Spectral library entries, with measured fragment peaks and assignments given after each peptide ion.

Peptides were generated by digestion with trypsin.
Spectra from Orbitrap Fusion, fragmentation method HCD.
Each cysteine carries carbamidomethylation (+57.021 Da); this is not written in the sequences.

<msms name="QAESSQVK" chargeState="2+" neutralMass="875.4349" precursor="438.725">
<mzs>124.665 128.975 129.066 129.103 130.086 133.127 137.116 139.891 141.622 141.653 141.664 141.737 147.113 155.082 156.291 161.313 162.579 164.113 173.453 181.139 182.093 183.076 200.139 210.026 212.022 246.183 303.131 312.282 403.201 420.231 421.214 422.181 429.722 461.276 465.638 548.220 548.306 595.253 613.257 659.336 677.344 748.388 818.126</mzs>
<intensities>16 15 14 49 38 22 30 20 20 23 20 21 63 83 16 16 18 26 68 33 22 35 22 43 82 40 26 23 26 23 27 25 82 54 20 21 100 30 89 41 73 37 21</intensities>
<annotation>"" "" "" "y1-18" "y1-17" "" "" "" "" "" "" "" "y1" "" "" "" "" "" "" "" "b2-18" "b2-17" "" "" "" "y2" "int(SSQ)" "" "" "" "" "" "precursor-18^2" "y4" "" "" "y5" "" "b6-18" "y6-18" "y6" "y7" ""</annotation>
</msms>
Confidence: high, 99%

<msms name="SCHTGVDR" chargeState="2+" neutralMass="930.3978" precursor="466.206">
<mzs>129.102 131.081 133.127 151.138 158.092 175.119 195.088 196.007 210.025 211.119 213.033 220.076 231.043 239.114 248.070 250.130 258.145 263.173 264.222 273.120 276.109 281.070 281.183 290.145 294.119 298.097 325.158 333.669 342.675 367.119 373.172 385.129 389.216 395.201 405.175 413.685 414.180 422.690 429.210 430.677 439.683 440.178 446.236 448.195 457.200 458.191 486.176 492.221 503.255 510.231 513.238 529.272 530.263 543.199 547.284 557.269 605.280 624.310 649.304 666.331 675.330 684.343 739.282 757.293</mzs>
<intensities>2 6 2 3 4 35 3 1 2 2 7 5 3 10 9 3 2 2 5 6 17 3 2 4 6 9 2 44 34 3 3 12 4 2 3 8 6 9 2 2 3 4 46 2 9 2 5 4 5 6 2 8 5 2 100 14 2 2 2 15 2 65 2 2</intensities>
<annotation>"" "" "" "" "y1-17" "y1" "" "" "" "int(HT-28)" "" "a2" "" "int(HT)" "b2" "" "int(TGV)" "" "" "y2-17" "" "" "" "y2" "" "int(CH)" "" "y6-18^2" "y6^2" "b3-18" "int(TGVD)" "b3" "y3" "int(HTGV)" "" "y7-18^2" "y7-17^2" "y7^2" "y4-17" "" "" "" "y4" "" "precursor-18^2" "" "b4" "" "" "" "" "y5-18" "" "b5" "y5" "" "" "" "" "y6-18" "" "y6" "b7-18" "b7"</annotation>
</msms>
Confidence: high, 99%

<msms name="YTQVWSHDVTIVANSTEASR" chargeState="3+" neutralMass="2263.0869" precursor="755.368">
<mzs>129.101 136.076 159.091 173.433 175.120 187.144 192.102 210.024 215.139 227.175 237.124 247.109 265.117 333.188 375.166 393.177 435.199 462.230 492.246 522.231 526.204 540.242 544.763 563.279 591.771 592.328 600.279 609.285 625.273 642.832 650.312 651.829 652.342 708.309 726.319 746.344 747.328 764.353 806.468 817.381 818.365 820.380 835.390 902.407 916.457 917.429 934.461 953.450 969.487 992.484 1017.441 1036.484 1037.502 1047.544 1088.511 1116.513 1148.590 1173.543 1199.545 1217.558 1312.633 1330.642 1362.689 1430.713</mzs>
<intensities>4 20 7 8 9 5 6 8 4 4 11 3 6 12 8 6 3 11 4 4 3 3 6 18 6 5 15 7 5 4 33 4 4 6 4 4 17 71 4 8 21 4 100 4 5 14 51 5 3 4 11 4 4 12 4 19 15 4 39 35 12 13 3 3</intensities>
<annotation>"" "Y immonium" "W immonium" "" "y1" "int(TI-28)" "" "" "int(TI)" "" "a2" "b2-18" "b2" "y3" "b3-18" "b3" "" "y4" "b4" "" "int(WSHD)" "" "" "y5" "" "" "b10-18^2" "b10^2" "" "" "y6" "" "" "" "" "y7-18" "y7-17" "y7" "" "y8-18" "y8-17" "" "y8" "b7" "y9-18" "y9-17" "y9" "" "" "" "b8" "b19-18^2" "" "y10" "a9" "b9" "y11" "" "b10-18" "b10" "b11-18" "b11" "y13" ""</annotation>
</msms>
Confidence: high, 99%